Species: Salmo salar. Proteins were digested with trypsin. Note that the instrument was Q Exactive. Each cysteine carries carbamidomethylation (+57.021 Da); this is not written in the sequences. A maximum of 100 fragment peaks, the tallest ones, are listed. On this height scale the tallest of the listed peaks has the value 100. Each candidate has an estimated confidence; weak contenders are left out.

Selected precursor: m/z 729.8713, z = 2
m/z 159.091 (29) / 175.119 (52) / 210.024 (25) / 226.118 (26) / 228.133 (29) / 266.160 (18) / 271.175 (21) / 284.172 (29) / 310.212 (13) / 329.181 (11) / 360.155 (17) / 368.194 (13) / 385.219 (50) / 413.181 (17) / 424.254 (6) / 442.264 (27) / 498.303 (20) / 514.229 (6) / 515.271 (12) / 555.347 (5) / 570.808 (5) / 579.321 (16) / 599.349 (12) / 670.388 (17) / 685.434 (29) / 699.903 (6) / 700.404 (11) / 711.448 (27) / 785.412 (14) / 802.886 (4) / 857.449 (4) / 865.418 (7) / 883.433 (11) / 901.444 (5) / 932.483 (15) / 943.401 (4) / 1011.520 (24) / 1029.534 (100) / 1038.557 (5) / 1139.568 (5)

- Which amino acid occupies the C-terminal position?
  Lysine, i.e. K.

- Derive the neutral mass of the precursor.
  1457.728 Da. Working: subtract the proton mass 1.00728 from the m/z, then multiply by 2.

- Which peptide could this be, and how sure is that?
  WDKPFDATLTHK (0.99)

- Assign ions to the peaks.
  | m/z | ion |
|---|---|
| 159.09 | Imm-W |
| 266.16 | y2-H2O |
| 284.17 | y2 |
| 360.16 | int(PFD) |
| 368.19 | y3-NH3 |
| 385.22 | y3 |
| 413.18 | b3-NH3 |
| 498.30 | y4 |
| 515.27 | y9++ |
| 570.81 | y10-NH3++ |
| 579.32 | y10++ |
| 599.35 | y5 |
| 670.39 | y6 |
| 785.41 | y7 |
| 932.48 | y8 |
| 1011.52 | y9-H2O |
| 1029.53 | y9 |

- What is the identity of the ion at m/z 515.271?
  The peak at m/z 515.271 comes from y9++, that is, the last 9 residues (PFDATLTHK), charge 2+.

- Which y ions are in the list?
  y2, y3, y4, y5, y6, y7, y8, y9 and y10.